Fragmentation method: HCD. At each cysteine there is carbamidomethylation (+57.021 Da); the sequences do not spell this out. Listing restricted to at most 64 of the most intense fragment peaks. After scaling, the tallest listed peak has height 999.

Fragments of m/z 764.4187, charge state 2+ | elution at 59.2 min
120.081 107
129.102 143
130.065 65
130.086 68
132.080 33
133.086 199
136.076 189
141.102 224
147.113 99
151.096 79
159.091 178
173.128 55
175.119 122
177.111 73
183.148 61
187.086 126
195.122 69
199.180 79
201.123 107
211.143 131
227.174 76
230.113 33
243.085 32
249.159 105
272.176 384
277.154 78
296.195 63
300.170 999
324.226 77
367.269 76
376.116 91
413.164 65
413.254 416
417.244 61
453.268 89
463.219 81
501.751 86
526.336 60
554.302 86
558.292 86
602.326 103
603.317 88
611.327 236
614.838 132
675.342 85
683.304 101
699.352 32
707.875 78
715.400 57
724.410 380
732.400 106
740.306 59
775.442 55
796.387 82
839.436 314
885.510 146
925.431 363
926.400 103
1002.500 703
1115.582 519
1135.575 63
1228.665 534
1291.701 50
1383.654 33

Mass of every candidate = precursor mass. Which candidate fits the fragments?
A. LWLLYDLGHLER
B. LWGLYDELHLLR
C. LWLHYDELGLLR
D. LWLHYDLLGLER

A, peptide LWLLYDLGHLER. Tally of matched b and y ions: 16 for A, 5 for B, 8 for C and 9 for D.

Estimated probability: 99%
Assigned peaks: Y immonium 136.076; W immonium 159.091; y1 175.119; internal LL-CO 199.180; internal LL 227.174; internal LY-CO 249.159; a2 272.176; internal LY 277.154; b2 300.170; b3 413.254; y3 417.244; y8++ 501.751; b4 526.336; y4 554.302; y9++ 558.292; y5 611.327; y10++ 614.838; y11++ 707.875; y6 724.410; y7 839.436; y8 1002.500; y9 1115.582; y10 1228.665